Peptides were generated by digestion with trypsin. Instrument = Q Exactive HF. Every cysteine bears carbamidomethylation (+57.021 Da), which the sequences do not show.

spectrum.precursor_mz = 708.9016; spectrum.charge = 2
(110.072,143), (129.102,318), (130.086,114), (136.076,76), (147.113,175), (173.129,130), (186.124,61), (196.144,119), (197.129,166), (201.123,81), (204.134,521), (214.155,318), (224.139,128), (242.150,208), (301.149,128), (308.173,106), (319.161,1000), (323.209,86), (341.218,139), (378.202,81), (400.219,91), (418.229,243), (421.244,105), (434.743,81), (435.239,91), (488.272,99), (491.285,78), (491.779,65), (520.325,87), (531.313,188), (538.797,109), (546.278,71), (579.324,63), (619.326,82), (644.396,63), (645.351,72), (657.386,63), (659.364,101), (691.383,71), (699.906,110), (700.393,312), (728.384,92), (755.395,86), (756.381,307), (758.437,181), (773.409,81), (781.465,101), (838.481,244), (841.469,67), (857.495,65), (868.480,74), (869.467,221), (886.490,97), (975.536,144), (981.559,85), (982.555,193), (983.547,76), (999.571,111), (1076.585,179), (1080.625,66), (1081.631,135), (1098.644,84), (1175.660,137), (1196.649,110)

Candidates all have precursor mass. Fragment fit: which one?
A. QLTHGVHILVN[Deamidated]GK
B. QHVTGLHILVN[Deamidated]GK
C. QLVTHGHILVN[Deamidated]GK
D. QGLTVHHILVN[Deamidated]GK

C = QLVTHGHILVN[Deamidated]GK. How many b and y ions match? 13 for A, 11 for B, 20 for C and 12 for D.

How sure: confident
Annotation: 147.113: y1 | 204.134: y2 | 319.161: y3 | 418.229: y4 | 531.313: y5 | 644.396: y6 | 781.465: y7 | 838.481: y8 | 975.536: y9 | 488.272: y9(2+) | 1076.585: y10 | 538.797: y10(2+) | 1175.660: y11 | 242.150: b2 | 341.218: b3 | 579.324: b5 | 773.409: b7 | 886.490: b8 | 999.571: b9 | 1098.644: b10 | 129.102: y1-H2O | 130.086: y1-NH3 | 186.124: y2-H2O | 301.149: y3-H2O | 400.219: y4-H2O | 224.139: b2-H2O | 323.209: b3-H2O | 619.326: b6-NH3 | 755.395: b7-H2O | 756.381: b7-NH3 | 378.202: b7-H2O(2+) | 868.480: b8-H2O | 869.467: b8-NH3 | 434.743: b8-H2O(2+) | 435.239: b8-NH3(2+) | 981.559: b9-H2O | 982.555: b9-NH3 | 491.285: b9-H2O(2+) | 491.779: b9-NH3(2+) | 1080.625: b10-H2O | 1196.649: b11-NH3 | 214.155: a2 | 700.393: precursor-NH3(2+) | 173.129: internal-VT-CO | 201.123: internal-VT | 308.173: internal-GHI | 110.072: immonium H